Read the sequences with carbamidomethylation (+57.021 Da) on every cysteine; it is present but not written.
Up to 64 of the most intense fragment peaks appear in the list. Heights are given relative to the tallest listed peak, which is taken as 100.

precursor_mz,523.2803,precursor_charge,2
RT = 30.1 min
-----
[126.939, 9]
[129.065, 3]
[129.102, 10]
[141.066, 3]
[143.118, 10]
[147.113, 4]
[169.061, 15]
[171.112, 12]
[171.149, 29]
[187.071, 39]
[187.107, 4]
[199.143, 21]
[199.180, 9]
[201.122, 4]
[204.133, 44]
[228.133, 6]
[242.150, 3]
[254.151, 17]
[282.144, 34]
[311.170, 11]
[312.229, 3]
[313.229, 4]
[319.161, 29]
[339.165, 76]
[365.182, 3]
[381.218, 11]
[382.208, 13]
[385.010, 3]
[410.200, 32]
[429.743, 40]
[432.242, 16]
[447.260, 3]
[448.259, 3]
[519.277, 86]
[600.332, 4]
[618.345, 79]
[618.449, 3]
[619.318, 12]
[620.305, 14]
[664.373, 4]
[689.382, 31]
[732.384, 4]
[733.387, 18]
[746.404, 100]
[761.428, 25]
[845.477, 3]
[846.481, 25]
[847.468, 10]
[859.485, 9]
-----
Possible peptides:
  EGLGAVSLDGK, firm
Mods: none
Mass error: +0.9 ppm
Explained intensity: 68%
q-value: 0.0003
Labelled peaks: int. GA 129.065; y1-H2O 129.102; int. GL-CO 143.118; y1 147.113; b2-H2O 169.061; int. GL 171.112; b2 187.071; y2-NH3 187.107; int. SL 201.122; y2 204.133; int. GLG 228.133; int. LGA 242.150; b3-H2O 282.144; y3 319.161; b4-H2O 339.165; b5-H2O 410.200; y4 432.242; y5 519.277; y6-H2O 600.332; y6 618.345; y7 689.382; y8 746.404; y9 859.485

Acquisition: Enzymatic digestion was performed using trypsin. Note that fragmentation was by HCD.